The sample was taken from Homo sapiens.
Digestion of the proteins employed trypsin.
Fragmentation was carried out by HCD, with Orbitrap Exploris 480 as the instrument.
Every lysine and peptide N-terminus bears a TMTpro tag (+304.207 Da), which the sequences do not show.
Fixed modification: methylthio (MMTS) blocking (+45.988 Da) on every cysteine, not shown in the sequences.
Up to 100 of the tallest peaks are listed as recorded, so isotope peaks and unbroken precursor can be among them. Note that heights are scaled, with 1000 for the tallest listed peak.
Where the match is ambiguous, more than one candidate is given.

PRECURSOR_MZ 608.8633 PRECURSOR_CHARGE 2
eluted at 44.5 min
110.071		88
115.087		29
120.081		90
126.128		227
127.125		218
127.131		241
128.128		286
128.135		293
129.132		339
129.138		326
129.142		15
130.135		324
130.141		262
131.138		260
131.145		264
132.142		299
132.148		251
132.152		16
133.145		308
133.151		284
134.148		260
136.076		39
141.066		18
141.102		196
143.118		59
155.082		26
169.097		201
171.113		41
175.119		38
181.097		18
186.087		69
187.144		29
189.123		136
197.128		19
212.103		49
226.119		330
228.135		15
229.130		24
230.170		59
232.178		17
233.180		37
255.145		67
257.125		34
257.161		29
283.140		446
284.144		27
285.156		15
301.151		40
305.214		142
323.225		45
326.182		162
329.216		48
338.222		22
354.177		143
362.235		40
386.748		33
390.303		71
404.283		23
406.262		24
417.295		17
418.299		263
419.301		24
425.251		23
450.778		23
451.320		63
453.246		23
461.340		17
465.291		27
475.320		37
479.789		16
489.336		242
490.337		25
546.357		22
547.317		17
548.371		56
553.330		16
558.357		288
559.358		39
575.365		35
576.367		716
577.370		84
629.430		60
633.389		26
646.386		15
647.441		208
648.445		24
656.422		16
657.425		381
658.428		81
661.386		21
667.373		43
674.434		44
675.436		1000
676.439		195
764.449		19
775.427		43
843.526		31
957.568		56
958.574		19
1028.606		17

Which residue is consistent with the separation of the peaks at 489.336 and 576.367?
Taking the difference yields 87.031, in agreement with serine (S), residue mass 87.032.

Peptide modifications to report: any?
No, none.

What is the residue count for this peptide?
Peptide length = 11 residues.

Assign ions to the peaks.
| m/z | ion |
|---|---|
| 189.123 | y2 +VA |
| 418.299 | b1 +L |
| 489.336 | b2 +A |
| 576.367 | b3 +S |
| 675.436 | b4 +V |
| 843.526 | b6 +PA |
| 957.568 | b8 +GG |
| 1028.606 | b9 +A |
| 171.113 | y2-H2O |
| 558.357 | b3-H2O |
| 657.425 | b4-H2O |
| 390.303 | a1 |
| 461.340 | a2 |
| 548.371 | a3 |
| 647.441 | a4 |
| 141.102 | internal-PA-CO |
| 169.097 | internal-PA |
| 186.087 | internal-AGG |
| 197.128 | internal-VP |
| 226.119 | internal-PAG |
| 228.135 | internal-GAV |
| 257.125 | internal-AGGA |
| 283.140 | internal-PAGG |
| 285.156 | internal-GGAV |
| 354.177 | internal-PAGGA |
| 453.246 | internal-PAGGAV |
| 305.214 | intact tag |
| 126.128 | tag reporter |
| 127.125 | tag reporter |
| 127.131 | tag reporter |
| 128.128 | tag reporter |
| 128.135 | tag reporter |
| 129.132 | tag reporter |
| 129.138 | tag reporter |
| 129.142 | tag reporter |
| 130.135 | tag reporter |
| 130.141 | tag reporter |
| 131.138 | tag reporter |
| 131.145 | tag reporter |
| 132.142 | tag reporter |
| 132.148 | tag reporter |
| 132.152 | tag reporter |
| 133.145 | tag reporter |
| 133.151 | tag reporter |
| 134.148 | tag reporter |
| 284.144 | internal-PAGG isotope |
| 419.301 | b1 isotope |
| 490.337 | b2 isotope |
| 559.358 | b3-H2O isotope |
| 577.370 | b3 isotope |
| 648.445 | a4 isotope |
| 658.428 | b4-H2O isotope |
| 676.439 | b4 isotope |
| 958.574 | b8 isotope |

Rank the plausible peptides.
LASVPAGGAVA
Probability correct: 99%

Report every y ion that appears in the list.
y2.

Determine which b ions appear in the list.
b1, b2, b3, b4, b6, b8 and b9.

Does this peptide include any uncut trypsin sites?
Zero missed sites.